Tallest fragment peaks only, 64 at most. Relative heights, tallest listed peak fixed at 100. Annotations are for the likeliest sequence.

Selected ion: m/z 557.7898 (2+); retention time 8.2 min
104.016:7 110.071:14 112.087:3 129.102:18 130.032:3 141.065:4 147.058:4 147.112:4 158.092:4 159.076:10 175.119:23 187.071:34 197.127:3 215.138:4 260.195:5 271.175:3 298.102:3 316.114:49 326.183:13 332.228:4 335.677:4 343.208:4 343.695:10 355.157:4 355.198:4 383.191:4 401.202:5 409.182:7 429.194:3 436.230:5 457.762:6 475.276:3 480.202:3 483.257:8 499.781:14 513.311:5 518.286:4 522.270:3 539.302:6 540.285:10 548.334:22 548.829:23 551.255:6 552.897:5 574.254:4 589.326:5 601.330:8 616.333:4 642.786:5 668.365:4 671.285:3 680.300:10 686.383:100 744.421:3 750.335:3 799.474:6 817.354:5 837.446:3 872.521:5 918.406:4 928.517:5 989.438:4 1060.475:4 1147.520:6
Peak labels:
* 686.383 = y7+
* 316.114 = b3+
* 187.071 = b2+
* 129.102 = y1-H2O+
* 159.076 = a2+
* 343.695 = y7++
* 483.257 = internal PAGEK
* 799.474 = y8+
* 928.517 = y9+
* 589.326 = y6+
* 401.202 = a4+
* 668.365 = y7-H2O+
* 332.228 = y3+
* 518.286 = y5+
* 147.112 = y1+
* 429.194 = b4+
* 298.102 = b3-H2O+
Assignment: GEEIPAGEKGK
Probability correct: 99%
Theoretical neutral mass: 1113.5666 Da
Precursor error: -1.4 ppm
Neutral mass: 1113.565 Da

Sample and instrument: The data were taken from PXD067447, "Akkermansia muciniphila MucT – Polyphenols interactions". Source species: Akkermansia muciniphila ATCC BAA-835. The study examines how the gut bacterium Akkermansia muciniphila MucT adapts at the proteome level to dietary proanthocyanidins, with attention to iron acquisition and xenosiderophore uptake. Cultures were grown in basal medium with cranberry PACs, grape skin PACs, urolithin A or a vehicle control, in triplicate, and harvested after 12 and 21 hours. Sample details: strain: MucT (ATCC BAA-835); material: cells; medium: basal medium; treatment: vehicle control; time: 21 h. Digestion was done with trypsin. Instrument = Orbitrap Exploris 480; fragmentation = HCD.